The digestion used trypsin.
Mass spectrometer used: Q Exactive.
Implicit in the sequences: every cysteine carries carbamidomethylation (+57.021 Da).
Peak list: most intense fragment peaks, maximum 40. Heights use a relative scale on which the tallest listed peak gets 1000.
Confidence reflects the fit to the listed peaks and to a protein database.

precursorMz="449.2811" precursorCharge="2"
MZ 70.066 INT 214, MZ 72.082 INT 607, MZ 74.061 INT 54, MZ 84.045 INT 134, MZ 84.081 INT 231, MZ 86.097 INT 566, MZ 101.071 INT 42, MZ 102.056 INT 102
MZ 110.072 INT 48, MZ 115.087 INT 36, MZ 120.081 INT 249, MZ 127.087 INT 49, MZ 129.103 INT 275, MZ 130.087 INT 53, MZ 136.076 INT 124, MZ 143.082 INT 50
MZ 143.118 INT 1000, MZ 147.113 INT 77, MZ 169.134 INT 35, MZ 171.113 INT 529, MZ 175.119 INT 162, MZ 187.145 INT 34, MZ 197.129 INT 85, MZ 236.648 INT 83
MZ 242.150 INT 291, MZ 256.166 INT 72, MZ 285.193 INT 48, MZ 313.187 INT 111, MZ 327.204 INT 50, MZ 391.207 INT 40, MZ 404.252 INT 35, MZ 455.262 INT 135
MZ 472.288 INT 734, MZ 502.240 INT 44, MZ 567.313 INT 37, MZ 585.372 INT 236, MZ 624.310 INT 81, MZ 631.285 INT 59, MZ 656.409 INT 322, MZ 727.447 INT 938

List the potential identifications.
AVAALPSLR [confident, 99%]

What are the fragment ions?
143.118 -> a2, 727.447 -> y7, 472.288 -> y4, 72.082 -> imm V, 86.097 -> imm L/I, 171.113 -> b2, 656.409 -> y6, 242.150 -> b3, 585.372 -> y5, 70.066 -> imm P, 175.119 -> y1, 455.262 -> y4-NH3, 313.187 -> b4, 236.648 -> y4(2+), 256.166 -> int(AAL), 143.082 -> int(AA), 285.193 -> a4, 115.087 -> int(AA-CO)

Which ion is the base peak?
Assignment for m/z 143.118: a2, i.e. the first 2 residues (AV), charge 1+, minus CO.

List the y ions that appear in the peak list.
y1, y4, y5, y6 and y7.